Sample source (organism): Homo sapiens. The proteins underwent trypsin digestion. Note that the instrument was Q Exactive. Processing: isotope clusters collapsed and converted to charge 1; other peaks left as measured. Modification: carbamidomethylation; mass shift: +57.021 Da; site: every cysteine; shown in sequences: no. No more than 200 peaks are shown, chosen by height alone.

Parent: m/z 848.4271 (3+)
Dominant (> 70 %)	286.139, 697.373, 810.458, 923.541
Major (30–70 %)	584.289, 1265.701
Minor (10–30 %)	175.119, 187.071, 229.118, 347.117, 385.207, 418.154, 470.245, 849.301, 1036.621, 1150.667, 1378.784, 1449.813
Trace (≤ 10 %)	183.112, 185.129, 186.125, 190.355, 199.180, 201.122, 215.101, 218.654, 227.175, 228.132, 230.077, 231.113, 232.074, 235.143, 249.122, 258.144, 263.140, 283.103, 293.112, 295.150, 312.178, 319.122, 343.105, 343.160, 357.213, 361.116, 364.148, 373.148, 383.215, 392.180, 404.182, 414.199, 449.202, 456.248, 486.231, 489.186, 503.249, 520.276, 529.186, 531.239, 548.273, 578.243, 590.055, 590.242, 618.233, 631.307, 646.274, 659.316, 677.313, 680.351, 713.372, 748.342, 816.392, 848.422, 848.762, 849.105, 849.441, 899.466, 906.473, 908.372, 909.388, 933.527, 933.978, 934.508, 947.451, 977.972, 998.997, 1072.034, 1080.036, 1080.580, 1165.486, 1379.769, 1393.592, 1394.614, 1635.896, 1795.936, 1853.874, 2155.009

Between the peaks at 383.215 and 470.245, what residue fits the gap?
gap=87.030; residue=serine (S); residue mass=87.032

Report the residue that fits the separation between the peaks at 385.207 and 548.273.
gap=163.066; residue=tyrosine (Y); residue mass=163.063

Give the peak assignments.
y1 +R at 175.12; y2 +H at 312.18; y3 +A at 383.22; y4 +S at 470.25; y5 +N at 584.29; y6 +I at 697.37; y7 +I at 810.46; y8 +L at 923.54; y9 +I at 1036.62; y10 +N at 1150.67; y11 +D at 1265.70; y12 +L at 1378.78; y13 +A at 1449.81; y14 +W at 1635.90; y15 +C at 1795.94; y16^2 +A at 933.98; y18^2 +YE at 1080.04; b3 +VGE at 286.14; b4 +V at 385.21; b5 +Y at 548.27; b6 +E at 677.31; b7 +A at 748.34; b8 +C at 908.37; b10 +WA at 1165.49; y2-NH3 at 295.15; y6-NH3 at 680.35; a3 at 258.14; a4 at 357.21; a5 at 520.28; prec^3 at 848.42; AL internal at 185.13; GE internal at 187.07; IL-CO internal at 199.18; EV-CO internal at 201.12; IL internal at 227.18; NI internal at 228.13; EV internal at 229.12; DN internal at 230.08; AC internal at 232.07; VY-CO internal at 235.14; VY internal at 263.14; YE internal at 293.11; CW-CO internal at 319.12; EAC-H2O internal at 343.11; LDN internal at 343.16; CW internal at 347.12; EAC internal at 361.12; YEA internal at 364.15; EVY internal at 392.18; ALDN internal at 414.20; ACW internal at 418.15; GEVY internal at 449.20; LDNI internal at 456.25; WALD internal at 486.23; CWAL internal at 531.24; prec^3 13C at 848.76

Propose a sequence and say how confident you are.
VGEVYEACWALDNILIINSAHR, probability 0.98

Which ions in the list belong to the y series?
y1, y2, y3, y4, y5, y6, y7, y8, y9, y10, y11, y12, y13, y14, y15, y16 and y18.